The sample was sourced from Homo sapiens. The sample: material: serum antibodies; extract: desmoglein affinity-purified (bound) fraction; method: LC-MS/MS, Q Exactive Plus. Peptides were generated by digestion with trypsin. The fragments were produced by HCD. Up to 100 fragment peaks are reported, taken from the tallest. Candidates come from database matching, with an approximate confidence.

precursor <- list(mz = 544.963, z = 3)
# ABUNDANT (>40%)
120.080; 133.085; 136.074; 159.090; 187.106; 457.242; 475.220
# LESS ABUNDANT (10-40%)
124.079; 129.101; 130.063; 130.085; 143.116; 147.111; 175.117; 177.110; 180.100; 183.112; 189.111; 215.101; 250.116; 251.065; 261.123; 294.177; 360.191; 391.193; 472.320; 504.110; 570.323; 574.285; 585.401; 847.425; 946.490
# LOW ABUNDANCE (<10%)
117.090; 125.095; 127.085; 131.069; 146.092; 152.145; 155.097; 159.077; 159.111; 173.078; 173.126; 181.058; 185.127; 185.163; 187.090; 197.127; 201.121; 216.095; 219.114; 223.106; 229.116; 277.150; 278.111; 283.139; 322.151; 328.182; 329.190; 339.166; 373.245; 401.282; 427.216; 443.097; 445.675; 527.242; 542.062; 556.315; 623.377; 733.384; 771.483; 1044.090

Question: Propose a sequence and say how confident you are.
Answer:
- DVLM[Oxidation]VLVNYIYFK | 0.99

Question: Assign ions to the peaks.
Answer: 120.080 [imm(F)], 129.101 [y1-H2O], 130.085 [y1-NH3], 136.074 [imm(Y)], 147.111 [y1], 187.106 [a2], 215.101 [b2], 277.150 [y2-NH3], 294.177 [y2], 328.182 [b3], 360.191 [int. VLM[Oxidation]], 391.193 [int. NYI], 457.242 [y3], 475.220 [b4], 570.323 [y4], 574.285 [b5], 733.384 [y5], 847.425 [y6], 946.490 [y7]

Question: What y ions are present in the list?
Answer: y1, y2, y3, y4, y5, y6 and y7.